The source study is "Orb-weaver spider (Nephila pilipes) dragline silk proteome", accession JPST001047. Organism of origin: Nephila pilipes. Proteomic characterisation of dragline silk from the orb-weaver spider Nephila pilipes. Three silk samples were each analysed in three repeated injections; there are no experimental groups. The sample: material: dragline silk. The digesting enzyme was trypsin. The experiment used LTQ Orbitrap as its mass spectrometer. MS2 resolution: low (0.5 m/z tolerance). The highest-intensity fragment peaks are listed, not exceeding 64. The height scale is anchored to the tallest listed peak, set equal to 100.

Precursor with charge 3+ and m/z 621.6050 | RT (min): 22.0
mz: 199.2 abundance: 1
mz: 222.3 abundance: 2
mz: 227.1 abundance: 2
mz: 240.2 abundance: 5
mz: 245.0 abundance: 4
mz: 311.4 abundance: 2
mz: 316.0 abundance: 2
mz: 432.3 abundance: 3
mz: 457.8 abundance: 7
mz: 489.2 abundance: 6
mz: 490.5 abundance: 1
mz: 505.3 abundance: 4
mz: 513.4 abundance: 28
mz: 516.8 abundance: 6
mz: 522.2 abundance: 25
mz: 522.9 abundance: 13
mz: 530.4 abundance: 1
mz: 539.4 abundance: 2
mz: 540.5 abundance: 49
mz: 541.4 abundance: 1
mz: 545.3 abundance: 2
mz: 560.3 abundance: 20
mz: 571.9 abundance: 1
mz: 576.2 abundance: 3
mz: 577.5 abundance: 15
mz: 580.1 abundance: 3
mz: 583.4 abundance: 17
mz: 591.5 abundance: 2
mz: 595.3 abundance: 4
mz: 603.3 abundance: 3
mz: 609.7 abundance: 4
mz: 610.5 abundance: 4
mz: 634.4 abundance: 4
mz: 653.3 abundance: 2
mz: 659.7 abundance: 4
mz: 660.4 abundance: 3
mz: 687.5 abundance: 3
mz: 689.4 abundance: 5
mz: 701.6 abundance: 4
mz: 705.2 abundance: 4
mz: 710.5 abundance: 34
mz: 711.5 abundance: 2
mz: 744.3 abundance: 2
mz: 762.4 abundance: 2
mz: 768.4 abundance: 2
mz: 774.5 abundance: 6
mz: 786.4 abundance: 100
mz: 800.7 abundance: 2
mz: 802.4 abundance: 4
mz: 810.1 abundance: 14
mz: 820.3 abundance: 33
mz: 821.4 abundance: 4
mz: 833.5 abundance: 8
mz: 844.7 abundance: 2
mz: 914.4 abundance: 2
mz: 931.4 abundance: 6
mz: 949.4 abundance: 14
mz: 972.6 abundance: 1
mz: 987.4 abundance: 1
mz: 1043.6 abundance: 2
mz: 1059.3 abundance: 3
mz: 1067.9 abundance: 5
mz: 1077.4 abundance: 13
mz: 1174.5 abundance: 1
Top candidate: DEAKTC[+57.0215]DEKPEAGPC[+57.0215]R - 0.99
Modifications: carbamidomethylation on C6 and carbamidomethylation on C15; Elemental formula: C73H119N23O30S2; Precursor error: -0.2 ppm; Taxon: Nephila pilipes
Fragment annotation: 245.0 -> b2 | 316.0 -> b3 | 432.3 -> y3 | 457.8 -> y8^2 | 489.2 -> y4 | 513.4 -> y9-H2O^2 | 522.2 -> y9^2 | 539.4 -> b9^2 | 540.5 -> y14^3 | 545.3 -> b5 | 560.3 -> y5 | 577.5 -> y15-H2O^3 or y15-NH3^3 | 583.4 -> y15^3 | 689.4 -> y6 | 705.2 -> b6 | 710.5 -> y12^2 | 774.5 -> y13^2 | 786.4 -> y7 | 810.1 -> y14^2 | 820.3 -> b7 | 821.4 -> b7 iso1 | 914.4 -> y8 | 931.4 -> b8-H2O | 949.4 -> b8 | 1077.4 -> b9 | 1174.5 -> b10